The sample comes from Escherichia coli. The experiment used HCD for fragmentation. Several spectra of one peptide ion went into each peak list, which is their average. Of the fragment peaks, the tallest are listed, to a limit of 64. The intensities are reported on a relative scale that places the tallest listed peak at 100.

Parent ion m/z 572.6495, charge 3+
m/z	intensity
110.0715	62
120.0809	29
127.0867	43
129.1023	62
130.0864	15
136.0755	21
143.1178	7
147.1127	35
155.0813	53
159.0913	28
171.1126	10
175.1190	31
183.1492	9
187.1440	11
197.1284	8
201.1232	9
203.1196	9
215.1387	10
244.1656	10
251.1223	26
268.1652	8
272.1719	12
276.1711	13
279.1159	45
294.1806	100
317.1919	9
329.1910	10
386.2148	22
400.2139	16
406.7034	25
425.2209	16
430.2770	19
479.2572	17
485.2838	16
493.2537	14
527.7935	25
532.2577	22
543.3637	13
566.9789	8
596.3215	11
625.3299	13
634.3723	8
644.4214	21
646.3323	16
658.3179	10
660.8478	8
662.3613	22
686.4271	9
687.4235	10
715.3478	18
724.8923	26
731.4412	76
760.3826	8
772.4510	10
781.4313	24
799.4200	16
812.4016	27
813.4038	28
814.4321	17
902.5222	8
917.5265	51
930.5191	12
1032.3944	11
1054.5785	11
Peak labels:
175.1190 y1
317.1919 y3
430.2770 y4
543.3637 y5
731.4412 y7
917.5265 y8
1054.5785 y9
527.7935 y9(2+)
596.3215 y10(2+)
660.8478 y11(2+)
724.8923 y12(2+)
781.4313 y13(2+)
155.0813 b2
268.1652 b3
662.3613 b6
799.4200 b7
400.2139 b7(2+)
493.2537 b8(2+)
127.0867 a2
634.3723 a6
566.9789 prec-NH3(3+)
187.1440 int TL-CO
197.1284 int TL-H2O
215.1387 int TL
532.2577 int KEHH
110.0715 immonium H
159.0913 immonium W
First choice: GPLKEHHWSTLLAAR, probability 99%
Formula: C78H122N24O20; Matched intensity: 46%; Cleavages seen: 11 of 14; Organism: Escherichia coli; Residues the ladder does not order: G1-P2, S9-T10